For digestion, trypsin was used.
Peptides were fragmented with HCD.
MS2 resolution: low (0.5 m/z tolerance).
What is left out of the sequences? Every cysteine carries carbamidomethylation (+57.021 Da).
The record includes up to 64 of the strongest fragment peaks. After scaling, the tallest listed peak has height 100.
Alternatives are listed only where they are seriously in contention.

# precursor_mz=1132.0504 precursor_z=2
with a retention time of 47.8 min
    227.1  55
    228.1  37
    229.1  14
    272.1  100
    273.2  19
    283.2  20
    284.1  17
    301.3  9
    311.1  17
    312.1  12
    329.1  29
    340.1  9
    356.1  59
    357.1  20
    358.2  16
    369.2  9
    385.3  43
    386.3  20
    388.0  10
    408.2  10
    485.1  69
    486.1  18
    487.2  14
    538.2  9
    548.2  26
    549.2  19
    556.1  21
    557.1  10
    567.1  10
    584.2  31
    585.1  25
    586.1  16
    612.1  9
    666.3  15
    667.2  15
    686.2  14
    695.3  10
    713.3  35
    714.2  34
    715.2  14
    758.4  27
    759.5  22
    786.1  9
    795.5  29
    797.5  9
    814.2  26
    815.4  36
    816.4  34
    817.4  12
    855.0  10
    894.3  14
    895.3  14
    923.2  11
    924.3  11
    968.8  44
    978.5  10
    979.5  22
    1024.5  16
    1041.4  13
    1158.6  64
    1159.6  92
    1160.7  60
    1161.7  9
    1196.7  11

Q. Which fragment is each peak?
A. 272.1 y2, 385.3 y3, 815.4 y7, 329.1 b4, 758.4 y6, 548.2 y4, 311.1 b4-H2O, 666.3 b7-H2O, 894.3 b9-H2O, 1041.4 b10, 408.2 b5-H2O, 978.5 y8, 855.0 y14 2+, 797.5 y7-H2O, 612.1 y10 2+

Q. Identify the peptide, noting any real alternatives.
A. VAGTPEEEVEPM[+15.9949]YGPLYLPR
P(correct): 99%
Also possible: none close

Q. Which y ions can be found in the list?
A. y2, y3, y4, y6, y7, y8, y10 and y14.